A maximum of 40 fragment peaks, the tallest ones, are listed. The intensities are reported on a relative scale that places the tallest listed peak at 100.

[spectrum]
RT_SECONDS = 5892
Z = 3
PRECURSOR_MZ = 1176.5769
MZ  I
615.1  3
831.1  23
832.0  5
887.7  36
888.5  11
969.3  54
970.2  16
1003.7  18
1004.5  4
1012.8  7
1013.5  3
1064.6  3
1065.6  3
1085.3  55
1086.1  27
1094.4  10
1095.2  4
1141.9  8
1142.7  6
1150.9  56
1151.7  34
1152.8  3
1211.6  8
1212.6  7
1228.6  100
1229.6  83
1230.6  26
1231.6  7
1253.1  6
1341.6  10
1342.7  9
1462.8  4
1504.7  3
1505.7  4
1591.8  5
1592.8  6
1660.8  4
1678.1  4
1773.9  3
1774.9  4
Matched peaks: y10 = 1228.6, y10²⁺ = 615.1, y11 +I = 1341.6, y13 +SY = 1591.8, b7 = 1064.6, b8 +F = 1211.6, b12 = 1660.8, b12²⁺ = 831.1, b13 +L = 1773.9, b13²⁺ = 887.7, b14²⁺ +Y = 969.3, b15²⁺ +S = 1012.8, b16²⁺ +Y = 1094.4, b17²⁺ +I = 1150.9, b16-H2O²⁺ = 1085.3, b15-H2O²⁺ or y8 = 1003.7, b8 M+1 = 1212.6, y10 M+1 = 1229.6, y11 M+1 = 1342.7
Proposed sequence: [TMTpro]-SQTSQDLFSYQALYSYIPQNDDELELR (fairly confident)
Calculated monoisotopic mass: 3526.7065 Da | Precursor mass error: +0.7 ppm | Share of listed intensity explained: 72% | Bonds covered: 8 of 26 | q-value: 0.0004 | Protein's organism: Homo sapiens | Neutral mass: 3526.709 Da

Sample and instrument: Sample source (organism): Homo sapiens. Sample conditions: material: retina (macular punch inferior to fovea); mixed in multiplex: post-mortem interval 12 h and 18 h, 7 donors; fraction: high pH fraction 26% acetonitrile. Enzymatic digestion was performed using trypsin. Which instrument and fragmentation? Orbitrap Eclipse and CID. Expect fragment mass errors of up to 0.5 m/z.